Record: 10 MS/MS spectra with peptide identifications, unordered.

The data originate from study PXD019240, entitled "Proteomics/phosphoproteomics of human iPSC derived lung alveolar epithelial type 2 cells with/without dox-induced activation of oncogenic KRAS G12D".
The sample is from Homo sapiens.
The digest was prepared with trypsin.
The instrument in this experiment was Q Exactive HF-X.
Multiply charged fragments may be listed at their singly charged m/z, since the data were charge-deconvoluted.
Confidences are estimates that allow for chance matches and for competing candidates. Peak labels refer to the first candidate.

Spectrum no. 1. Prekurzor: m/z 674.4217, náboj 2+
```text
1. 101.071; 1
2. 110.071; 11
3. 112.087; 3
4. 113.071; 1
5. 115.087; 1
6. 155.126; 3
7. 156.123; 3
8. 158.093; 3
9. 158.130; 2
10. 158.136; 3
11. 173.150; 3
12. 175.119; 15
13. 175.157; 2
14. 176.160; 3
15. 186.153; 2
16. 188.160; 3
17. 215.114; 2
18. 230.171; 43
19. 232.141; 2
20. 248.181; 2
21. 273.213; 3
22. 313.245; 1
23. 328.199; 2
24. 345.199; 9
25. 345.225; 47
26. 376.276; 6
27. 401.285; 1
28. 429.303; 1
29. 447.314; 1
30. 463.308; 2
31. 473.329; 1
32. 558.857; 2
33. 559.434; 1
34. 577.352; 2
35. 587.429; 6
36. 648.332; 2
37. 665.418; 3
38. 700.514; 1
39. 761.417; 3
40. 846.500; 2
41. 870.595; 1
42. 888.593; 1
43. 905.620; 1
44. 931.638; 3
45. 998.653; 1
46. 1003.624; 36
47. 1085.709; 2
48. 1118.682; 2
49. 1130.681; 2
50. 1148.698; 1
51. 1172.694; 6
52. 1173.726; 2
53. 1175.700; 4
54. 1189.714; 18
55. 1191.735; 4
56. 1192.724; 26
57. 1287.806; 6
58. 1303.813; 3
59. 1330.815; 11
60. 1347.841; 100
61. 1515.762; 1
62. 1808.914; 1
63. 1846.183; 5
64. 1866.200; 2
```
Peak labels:
175.119	y1
232.141	y2
345.225	y3
648.332	y6
761.417	y7
587.429	b1
700.514	b2
888.593	b4
1003.624	b5
558.857	b6^2
1173.726	b7
158.093	y1-NH3
215.114	y2-NH3
328.199	y3-NH3
559.434	a1
665.418	precursor-H2O^2
1347.841	precursor
112.087	imm(R-NH3)
230.171	whole tag
Assignment: [+229.1629]-K[+229.1629]LTSDLGR
Chance of being right: 99%

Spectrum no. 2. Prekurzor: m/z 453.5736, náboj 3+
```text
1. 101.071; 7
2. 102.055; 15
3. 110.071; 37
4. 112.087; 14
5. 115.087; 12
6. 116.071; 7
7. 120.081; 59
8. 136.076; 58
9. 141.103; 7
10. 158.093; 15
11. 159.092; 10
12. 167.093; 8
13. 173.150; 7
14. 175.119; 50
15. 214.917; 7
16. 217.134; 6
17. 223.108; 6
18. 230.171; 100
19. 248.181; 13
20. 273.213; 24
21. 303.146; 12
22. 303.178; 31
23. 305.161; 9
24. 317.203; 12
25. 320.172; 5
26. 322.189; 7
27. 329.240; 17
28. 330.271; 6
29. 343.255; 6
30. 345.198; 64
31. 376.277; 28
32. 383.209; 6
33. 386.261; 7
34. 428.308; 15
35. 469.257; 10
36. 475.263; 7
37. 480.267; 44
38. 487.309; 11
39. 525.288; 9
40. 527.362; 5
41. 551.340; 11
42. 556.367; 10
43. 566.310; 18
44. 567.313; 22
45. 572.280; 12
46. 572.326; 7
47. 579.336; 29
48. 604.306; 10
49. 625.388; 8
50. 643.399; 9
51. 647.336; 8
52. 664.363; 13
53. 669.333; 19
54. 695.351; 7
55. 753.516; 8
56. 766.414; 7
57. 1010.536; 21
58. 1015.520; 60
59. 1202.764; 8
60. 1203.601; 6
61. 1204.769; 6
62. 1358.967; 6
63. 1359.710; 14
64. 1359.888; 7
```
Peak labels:
175.119	y1
322.189	y2
469.257	y3
566.310	y4
695.351	y5
345.198	b1
664.363	b3
158.093	y1-NH3
305.161	y2-NH3
647.336	b3-NH3
317.203	a1
480.267	a2
102.055	imm(E)
112.087	imm(R-NH3)
120.081	imm(F)
136.076	imm(Y)
230.171	whole tag
Assignment: [+229.1629]-DYREPFFR
Chance of being right: 99%

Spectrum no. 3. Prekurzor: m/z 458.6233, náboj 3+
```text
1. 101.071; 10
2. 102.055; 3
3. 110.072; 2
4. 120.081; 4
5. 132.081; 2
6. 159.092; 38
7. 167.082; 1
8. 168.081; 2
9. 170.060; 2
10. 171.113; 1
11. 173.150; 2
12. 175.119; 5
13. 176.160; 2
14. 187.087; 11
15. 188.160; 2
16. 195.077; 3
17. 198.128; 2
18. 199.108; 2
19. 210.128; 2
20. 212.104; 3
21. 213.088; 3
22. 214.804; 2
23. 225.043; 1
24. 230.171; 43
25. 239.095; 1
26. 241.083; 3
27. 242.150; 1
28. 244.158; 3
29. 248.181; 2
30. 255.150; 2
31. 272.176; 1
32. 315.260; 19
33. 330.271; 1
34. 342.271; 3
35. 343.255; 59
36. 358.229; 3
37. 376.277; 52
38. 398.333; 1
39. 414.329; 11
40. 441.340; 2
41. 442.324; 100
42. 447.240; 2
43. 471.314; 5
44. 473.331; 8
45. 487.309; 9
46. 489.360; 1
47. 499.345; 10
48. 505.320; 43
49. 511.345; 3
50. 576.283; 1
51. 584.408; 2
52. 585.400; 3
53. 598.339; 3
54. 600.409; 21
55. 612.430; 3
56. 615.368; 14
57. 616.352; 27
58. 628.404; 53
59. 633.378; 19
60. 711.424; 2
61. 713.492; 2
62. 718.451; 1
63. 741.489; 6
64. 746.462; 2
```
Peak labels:
376.277	y1
505.320	y2
633.378	y3
746.462	y4
343.255	b1
442.324	b2
628.404	b3
741.489	b4
487.309	y2-H2O
244.158	y2-H2O^2
615.368	y3-H2O
616.352	y3-NH3
315.260	a1
414.329	a2
600.409	a3
713.492	a4
242.150	internal LQ
101.071	imm(Q)
102.055	imm(E)
159.092	imm(W)
230.171	whole tag
Assignment: [+229.1629]-IVWLQEK[+229.1629]
Chance of being right: 99%

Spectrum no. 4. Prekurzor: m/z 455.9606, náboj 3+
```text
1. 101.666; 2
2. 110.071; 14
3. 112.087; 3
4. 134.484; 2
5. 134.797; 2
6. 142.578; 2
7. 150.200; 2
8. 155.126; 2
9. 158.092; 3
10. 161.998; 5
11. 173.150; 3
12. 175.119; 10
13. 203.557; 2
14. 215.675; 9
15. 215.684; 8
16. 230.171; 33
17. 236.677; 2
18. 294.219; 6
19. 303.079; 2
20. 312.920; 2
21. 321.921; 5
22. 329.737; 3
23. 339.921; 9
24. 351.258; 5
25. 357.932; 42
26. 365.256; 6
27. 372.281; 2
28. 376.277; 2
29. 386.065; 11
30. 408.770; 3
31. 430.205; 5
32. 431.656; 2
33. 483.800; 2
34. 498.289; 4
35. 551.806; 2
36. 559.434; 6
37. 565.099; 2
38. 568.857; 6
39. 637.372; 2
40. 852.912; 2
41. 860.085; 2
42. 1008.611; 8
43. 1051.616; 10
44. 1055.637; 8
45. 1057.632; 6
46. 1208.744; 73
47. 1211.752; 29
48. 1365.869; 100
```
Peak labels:
376.277	y1
637.372	y4
294.219	b1^2
329.737	b2^2
365.256	b3^2
408.770	b4^2
559.434	a1
1365.869	precursor
230.171	whole tag
Assignment: [+229.1629]-K[+229.1629]AASSSK[+229.1629]
Chance of being right: 90%

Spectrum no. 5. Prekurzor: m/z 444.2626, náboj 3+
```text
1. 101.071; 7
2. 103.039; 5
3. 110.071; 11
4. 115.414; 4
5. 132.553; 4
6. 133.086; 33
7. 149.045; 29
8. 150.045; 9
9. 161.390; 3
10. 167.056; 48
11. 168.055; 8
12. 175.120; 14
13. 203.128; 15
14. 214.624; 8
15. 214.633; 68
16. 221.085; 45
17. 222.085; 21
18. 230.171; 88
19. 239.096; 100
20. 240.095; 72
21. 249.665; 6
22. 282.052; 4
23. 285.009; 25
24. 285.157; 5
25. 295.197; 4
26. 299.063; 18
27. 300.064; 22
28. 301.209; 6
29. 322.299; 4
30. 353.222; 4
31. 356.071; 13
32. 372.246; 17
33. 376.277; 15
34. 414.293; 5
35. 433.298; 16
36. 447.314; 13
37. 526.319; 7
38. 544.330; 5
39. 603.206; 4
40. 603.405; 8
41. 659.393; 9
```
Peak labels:
376.277	y1
447.314	y2
659.393	y4
301.209	b1
372.246	b2
544.330	b4
526.319	b4-H2O
101.071	imm(Q)
230.171	whole tag
Assignment: [+229.1629]-AAATQPDAK[+229.1629]
Chance of being right: 90%

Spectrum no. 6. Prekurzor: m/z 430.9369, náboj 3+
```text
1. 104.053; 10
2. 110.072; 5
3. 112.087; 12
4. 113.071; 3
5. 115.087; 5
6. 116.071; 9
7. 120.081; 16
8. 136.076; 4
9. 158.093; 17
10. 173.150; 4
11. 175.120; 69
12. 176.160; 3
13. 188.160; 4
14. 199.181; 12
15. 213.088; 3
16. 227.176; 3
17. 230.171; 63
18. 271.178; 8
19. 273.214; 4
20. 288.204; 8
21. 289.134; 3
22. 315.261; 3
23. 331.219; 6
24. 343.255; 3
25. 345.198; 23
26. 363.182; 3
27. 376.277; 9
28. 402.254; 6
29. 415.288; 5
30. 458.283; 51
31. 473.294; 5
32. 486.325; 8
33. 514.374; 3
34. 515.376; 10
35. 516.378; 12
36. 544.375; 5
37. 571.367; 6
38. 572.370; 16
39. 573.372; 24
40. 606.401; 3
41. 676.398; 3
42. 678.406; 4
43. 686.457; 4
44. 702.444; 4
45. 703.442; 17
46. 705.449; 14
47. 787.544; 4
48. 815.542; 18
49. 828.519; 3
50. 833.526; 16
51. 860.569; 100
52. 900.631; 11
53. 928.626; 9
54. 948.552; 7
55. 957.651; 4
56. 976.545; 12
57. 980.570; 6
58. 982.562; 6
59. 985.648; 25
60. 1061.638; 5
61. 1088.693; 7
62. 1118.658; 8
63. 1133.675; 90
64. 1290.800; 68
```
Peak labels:
175.120	y1
363.182	y3
833.526	y5
948.552	y6
343.255	b1
458.283	b2
815.542	b3
928.626	b4
985.648	b5
158.093	y1-NH3
289.134	y2-NH3
315.261	a1
787.544	a3
900.631	a4
957.651	a5
1290.800	precursor
104.053	imm(M)
112.087	imm(R-NH3)
230.171	whole tag
Assignment: [+229.1629]-LDK[+229.1629]LGMR
Chance of being right: 99%

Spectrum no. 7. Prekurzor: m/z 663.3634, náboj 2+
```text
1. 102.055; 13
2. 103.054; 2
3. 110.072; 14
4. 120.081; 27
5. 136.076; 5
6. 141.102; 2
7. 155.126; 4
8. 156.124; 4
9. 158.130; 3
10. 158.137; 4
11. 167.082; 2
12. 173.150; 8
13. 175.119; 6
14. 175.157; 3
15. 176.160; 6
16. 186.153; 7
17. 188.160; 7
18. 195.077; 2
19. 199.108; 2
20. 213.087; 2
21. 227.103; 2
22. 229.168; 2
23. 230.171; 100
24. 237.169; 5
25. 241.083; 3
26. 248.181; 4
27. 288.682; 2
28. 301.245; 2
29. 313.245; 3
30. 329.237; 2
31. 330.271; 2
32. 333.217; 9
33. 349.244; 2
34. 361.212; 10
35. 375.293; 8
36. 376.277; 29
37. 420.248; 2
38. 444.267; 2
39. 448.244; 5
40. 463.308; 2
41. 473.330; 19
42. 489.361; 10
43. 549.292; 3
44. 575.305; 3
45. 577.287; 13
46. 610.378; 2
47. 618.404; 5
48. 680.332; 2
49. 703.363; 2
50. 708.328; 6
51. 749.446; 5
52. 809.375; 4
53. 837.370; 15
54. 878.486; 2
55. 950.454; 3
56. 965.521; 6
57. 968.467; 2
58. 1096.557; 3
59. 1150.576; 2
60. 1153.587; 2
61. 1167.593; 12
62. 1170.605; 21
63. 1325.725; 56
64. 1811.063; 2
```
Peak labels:
376.277	y1
489.361	y2
618.404	y3
749.446	y4
878.486	y5
965.521	y6
361.212	b1
448.244	b2
577.287	b3
708.328	b4
837.370	b5
950.454	b6
333.217	a1
420.248	a2
549.292	a3
680.332	a4
809.375	a5
1325.725	precursor
102.055	imm(E)
230.171	whole tag
Assignment: [+229.1629]-MSEMELK[+229.1629]
Chance of being right: 99%

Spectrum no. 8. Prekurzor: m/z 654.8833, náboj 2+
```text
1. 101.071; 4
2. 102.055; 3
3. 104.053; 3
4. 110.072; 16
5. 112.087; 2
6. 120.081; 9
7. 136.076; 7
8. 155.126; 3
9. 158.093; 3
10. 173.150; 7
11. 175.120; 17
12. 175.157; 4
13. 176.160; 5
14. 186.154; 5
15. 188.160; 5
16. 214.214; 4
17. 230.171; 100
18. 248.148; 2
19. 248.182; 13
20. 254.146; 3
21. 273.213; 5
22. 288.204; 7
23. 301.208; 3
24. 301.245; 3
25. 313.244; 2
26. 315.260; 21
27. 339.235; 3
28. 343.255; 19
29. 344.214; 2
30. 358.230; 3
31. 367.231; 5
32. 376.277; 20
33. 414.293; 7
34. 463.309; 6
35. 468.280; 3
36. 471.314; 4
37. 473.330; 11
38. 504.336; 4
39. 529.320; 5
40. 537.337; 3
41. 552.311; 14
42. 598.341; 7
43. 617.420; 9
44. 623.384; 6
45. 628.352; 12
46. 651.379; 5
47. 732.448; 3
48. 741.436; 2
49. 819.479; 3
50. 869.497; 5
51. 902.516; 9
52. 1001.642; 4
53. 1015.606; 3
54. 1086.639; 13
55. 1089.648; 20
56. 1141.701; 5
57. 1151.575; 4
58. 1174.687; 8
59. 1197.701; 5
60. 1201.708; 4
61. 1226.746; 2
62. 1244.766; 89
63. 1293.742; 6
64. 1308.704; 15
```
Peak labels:
376.277	y1
504.336	y2
617.420	y3
732.448	y4
819.479	y5
343.255	b1
902.516	y6-CH4SO
628.352	b4-CH4SO
741.436	b5-CH4SO
869.497	b6-CH4SO
315.260	a1
101.071	imm(Q)
104.053	imm(M)
230.171	whole tag
Assignment: [+229.1629]-LM[+15.9949]SDLQK[+229.1629]
Chance of being right: 90%

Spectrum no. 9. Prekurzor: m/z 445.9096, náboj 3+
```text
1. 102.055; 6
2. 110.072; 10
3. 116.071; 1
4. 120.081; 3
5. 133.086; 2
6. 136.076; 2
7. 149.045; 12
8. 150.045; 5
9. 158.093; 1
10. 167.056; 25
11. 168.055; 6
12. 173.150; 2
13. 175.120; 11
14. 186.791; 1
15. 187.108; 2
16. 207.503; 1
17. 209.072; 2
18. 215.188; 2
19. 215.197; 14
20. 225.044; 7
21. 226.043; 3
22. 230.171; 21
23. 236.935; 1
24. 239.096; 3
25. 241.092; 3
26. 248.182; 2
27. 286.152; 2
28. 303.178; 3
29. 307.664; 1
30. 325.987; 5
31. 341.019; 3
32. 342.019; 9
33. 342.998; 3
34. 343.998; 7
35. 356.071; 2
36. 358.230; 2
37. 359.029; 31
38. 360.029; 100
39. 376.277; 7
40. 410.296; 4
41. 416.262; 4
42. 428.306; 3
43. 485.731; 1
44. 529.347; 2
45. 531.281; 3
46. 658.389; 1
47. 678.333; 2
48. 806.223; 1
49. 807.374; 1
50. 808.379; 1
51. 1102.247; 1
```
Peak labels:
175.120	y1
303.178	y2
416.262	y3
529.347	y4
658.389	y5
678.333	b4
807.374	b5
158.093	y1-NH3
286.152	y2-NH3
531.281	b3-H2O
102.055	imm(E)
230.171	whole tag
Assignment: [+229.1629]-MSTEEIIQR
Chance of being right: 90%

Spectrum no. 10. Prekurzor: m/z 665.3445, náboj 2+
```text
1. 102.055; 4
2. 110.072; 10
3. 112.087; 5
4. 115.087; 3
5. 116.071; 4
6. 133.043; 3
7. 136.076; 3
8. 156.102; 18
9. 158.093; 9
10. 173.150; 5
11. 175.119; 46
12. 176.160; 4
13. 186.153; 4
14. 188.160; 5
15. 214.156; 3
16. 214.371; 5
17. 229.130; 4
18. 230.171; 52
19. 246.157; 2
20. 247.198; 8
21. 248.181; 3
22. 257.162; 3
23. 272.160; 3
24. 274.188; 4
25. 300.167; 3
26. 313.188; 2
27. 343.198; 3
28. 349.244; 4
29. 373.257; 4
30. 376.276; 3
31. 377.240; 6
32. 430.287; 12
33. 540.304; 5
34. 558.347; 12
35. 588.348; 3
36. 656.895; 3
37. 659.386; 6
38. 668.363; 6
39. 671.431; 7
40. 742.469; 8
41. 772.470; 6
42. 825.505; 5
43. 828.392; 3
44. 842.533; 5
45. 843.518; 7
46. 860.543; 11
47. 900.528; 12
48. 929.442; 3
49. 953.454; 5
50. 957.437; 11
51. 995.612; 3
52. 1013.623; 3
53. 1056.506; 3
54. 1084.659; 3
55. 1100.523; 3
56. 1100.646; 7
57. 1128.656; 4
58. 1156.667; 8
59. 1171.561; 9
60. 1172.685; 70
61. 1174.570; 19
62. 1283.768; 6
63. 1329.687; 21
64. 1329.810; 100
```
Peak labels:
175.119	y1
274.188	y2
373.257	y3
953.454	y7
377.240	b1
540.304	b2
668.363	b3
828.392	b4
957.437	b5
1056.506	b6
158.093	y1-NH3
257.162	y2-NH3
349.244	a1
929.442	a5
1329.687	precursor
102.055	imm(E)
112.087	imm(R-NH3)
133.043	imm(C(cam))
136.076	imm(Y)
230.171	whole tag
Assignment: [+229.1629]-FYQC[+57.0215]EVVR
Chance of being right: 99%